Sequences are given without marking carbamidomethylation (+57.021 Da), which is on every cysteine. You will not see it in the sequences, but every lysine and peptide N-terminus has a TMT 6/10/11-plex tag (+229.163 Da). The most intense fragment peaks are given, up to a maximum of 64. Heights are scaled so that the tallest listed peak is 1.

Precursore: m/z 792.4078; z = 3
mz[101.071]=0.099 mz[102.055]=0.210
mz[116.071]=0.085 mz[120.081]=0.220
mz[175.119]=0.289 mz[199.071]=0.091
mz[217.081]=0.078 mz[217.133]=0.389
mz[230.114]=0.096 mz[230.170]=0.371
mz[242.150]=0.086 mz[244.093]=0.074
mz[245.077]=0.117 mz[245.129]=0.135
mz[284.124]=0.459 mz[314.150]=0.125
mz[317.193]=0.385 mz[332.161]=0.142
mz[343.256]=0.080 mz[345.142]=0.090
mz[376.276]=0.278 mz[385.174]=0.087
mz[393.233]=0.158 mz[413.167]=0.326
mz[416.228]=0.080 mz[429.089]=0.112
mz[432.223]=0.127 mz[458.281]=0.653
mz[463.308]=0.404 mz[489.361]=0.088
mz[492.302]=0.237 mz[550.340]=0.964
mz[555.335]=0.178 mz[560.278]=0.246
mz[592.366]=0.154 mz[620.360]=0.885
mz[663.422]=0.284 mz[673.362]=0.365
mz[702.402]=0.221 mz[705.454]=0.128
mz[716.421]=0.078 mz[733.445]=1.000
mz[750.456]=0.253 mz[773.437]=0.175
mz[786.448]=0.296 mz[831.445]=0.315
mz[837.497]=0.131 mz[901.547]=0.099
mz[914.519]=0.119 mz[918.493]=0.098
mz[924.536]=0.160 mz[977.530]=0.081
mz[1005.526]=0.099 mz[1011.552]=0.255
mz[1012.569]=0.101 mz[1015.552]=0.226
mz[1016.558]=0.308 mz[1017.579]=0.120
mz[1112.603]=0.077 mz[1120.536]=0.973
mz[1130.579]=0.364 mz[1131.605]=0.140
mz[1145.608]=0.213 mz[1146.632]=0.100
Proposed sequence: LDPFESSDPFSSSSISSK
Estimated confidence: 0.99
Modifications: only the fixed ones
Chemical formula: C99[13C]8H165N21[15N]2O37
Precursor mass error: +2.9 ppm
Bond coverage: 12 of 17
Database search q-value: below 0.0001
Protein match: Epidermal growth factor receptor substrate 15-like 1 (Eps15l1, A0A8I6A726)
Protein positions: 702-719
Species: Rattus norvegicus
Precursor neutral mass: 2374.202 Da
Order taken from the database: S6-D8, P9-F10
Fragment annotation: 376.28 is y1, 463.31 is y2, 550.34 is y3, 663.42 is y4, 750.46 is y5, 1011.55 is y8, 343.26 is b1, 458.28 is b2, 555.34 is b3, 702.40 is b4, 831.45 is b5, 1120.54 is b8, 314.15 is int(PFS-H2O), 332.16 is int(PFS), 102.06 is immonium E, 120.08 is immonium F, 230.17 is tag ion

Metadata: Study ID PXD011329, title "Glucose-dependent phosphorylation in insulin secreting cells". The sample derives from Rattus norvegicus. Experimental condition: strain: INS-1E; material: cell lysate; medium: Krebs-Ringer bicarbonate HEPES buffer; multiplexed conditions: high glucose 16.7 mM and low glucose 2.5 mM at 5, 30 and 60 min. Digestion protease: trypsin. Acquired on LTQ Orbitrap Elite.